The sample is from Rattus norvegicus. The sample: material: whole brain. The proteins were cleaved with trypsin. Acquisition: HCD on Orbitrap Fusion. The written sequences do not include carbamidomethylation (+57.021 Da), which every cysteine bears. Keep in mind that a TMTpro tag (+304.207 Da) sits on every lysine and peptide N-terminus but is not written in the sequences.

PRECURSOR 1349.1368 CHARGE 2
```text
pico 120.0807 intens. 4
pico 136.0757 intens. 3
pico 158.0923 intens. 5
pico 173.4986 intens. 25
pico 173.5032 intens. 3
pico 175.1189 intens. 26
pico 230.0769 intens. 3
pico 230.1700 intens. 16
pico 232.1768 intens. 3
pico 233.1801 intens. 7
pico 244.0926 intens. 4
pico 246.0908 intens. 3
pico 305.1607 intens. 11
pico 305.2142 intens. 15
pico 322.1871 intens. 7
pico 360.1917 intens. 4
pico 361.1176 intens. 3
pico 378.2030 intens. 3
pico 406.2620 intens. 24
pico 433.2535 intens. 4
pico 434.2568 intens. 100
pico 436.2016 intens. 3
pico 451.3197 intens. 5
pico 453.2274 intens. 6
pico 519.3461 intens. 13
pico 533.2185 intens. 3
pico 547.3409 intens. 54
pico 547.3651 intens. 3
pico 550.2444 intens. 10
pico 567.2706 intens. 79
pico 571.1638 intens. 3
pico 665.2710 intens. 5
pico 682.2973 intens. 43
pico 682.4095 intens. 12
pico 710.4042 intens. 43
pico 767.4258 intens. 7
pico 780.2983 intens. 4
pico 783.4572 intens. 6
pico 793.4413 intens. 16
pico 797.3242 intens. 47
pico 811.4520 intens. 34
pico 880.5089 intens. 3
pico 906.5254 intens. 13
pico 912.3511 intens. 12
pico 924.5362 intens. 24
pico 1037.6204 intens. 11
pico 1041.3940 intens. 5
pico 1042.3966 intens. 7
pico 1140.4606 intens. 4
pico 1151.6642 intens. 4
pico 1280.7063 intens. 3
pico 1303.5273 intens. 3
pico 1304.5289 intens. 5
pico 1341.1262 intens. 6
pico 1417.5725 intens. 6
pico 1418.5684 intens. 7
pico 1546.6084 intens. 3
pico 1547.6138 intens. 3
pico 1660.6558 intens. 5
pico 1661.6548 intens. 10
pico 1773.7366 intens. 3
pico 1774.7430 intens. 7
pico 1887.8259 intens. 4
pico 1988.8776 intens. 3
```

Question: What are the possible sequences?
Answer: ELYTLLNENYVEDDDNMFR (secure)

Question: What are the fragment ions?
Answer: 120.0807 is immonium F | 136.0757 is immonium Y | 158.0923 is y1-NH3 | 175.1189 is y1 | 230.0769 is internal DN | 244.0926 is internal NE | 246.0908 is internal NM | 305.1607 is y2-NH3 | 305.2142 is cleaved tag | 322.1871 is y2 | 360.1917 is internal LYT-H2O | 361.1176 is internal DNM | 378.2030 is internal LYT | 406.2620 is a1 | 434.2568 is b1 | 436.2016 is y3-NH3 | 453.2274 is y3 | 519.3461 is a2 | 547.3409 is b2 | 550.2444 is y4-NH3 | 567.2706 is y4 | 665.2710 is y5-NH3 | 682.2973 is y5 | 682.4095 is a3 | 710.4042 is b3 | 780.2983 is y6-NH3 | 783.4572 is a4 | 793.4413 is b4-H2O | 797.3242 is y6 | 811.4520 is b4 | 906.5254 is b5-H2O | 912.3511 is y7 | 924.5362 is b5 | 1037.6204 is b6 | 1041.3940 is y8 | 1140.4606 is y9 | 1151.6642 is b7 | 1280.7063 is b8 | 1303.5273 is y10 | 1417.5725 is y11 | 1418.5684 is y11 13C | 1546.6084 is y12 | 1547.6138 is y12 13C | 1660.6558 is y13 | 1773.7366 is y14

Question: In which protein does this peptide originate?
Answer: Glycylpeptide N-tetradecanoyltransferase 1 (Nmt1, Q8K1Q0), residues 171 to 189 (not unique: other genes encoding it, 1).

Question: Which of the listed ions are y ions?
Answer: y1, y2, y3, y4, y5, y6, y7, y8, y9, y10, y11, y12, y13 and y14.